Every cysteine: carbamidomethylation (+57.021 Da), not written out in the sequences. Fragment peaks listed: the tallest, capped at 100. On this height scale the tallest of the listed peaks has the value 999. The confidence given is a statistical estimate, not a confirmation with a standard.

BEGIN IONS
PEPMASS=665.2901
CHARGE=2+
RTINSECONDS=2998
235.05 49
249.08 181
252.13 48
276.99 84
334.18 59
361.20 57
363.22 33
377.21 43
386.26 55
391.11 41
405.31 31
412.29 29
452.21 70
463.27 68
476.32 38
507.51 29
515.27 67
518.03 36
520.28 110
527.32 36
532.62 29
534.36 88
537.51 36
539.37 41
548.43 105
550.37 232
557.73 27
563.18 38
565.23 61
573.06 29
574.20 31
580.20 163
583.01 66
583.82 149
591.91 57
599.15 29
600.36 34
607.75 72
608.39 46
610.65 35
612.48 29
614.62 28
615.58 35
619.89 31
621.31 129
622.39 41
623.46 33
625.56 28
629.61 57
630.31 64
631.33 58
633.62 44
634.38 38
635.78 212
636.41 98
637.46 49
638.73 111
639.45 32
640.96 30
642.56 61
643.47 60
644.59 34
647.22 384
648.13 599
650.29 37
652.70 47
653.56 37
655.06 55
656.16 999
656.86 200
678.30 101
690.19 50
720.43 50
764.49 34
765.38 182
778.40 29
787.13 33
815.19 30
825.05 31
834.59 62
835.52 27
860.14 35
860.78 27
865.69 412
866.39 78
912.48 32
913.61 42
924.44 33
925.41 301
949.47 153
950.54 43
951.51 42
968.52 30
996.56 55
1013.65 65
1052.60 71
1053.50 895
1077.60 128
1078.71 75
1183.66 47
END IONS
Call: YLGACSYECAK[+8.0142]
Confidence: almost certain
Not ruled out: none in contention
Theoretical neutral mass: 1328.5621 Da
Explained intensity: 33%
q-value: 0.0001
Source protein: tRNA uridine(34) hydroxylase (trhO, A6QKH7)
Location: 277-287
Taxon: Staphylococcus aureus
Matched peaks:
a2 249.08
b3 334.18
a4 377.21
y3 386.26
b4 405.31
y4 515.27
b5 565.23
y10^2+ 583.82
precursor-18^2+ 656.16
y5 678.30
y6 765.38
y7 925.41
y9 1053.50

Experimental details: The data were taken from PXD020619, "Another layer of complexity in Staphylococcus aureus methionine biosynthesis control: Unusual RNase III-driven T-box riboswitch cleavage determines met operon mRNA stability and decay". The material is from Staphylococcus aureus subsp. aureus str. Newman. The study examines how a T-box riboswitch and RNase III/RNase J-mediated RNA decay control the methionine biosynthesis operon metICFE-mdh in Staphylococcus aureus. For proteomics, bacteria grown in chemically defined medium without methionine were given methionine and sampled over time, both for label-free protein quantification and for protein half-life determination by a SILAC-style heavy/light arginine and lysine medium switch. Digested with trypsin. The experiment used CID for fragmentation. Low-resolution MS/MS; allow 0.5 m/z on fragment masses.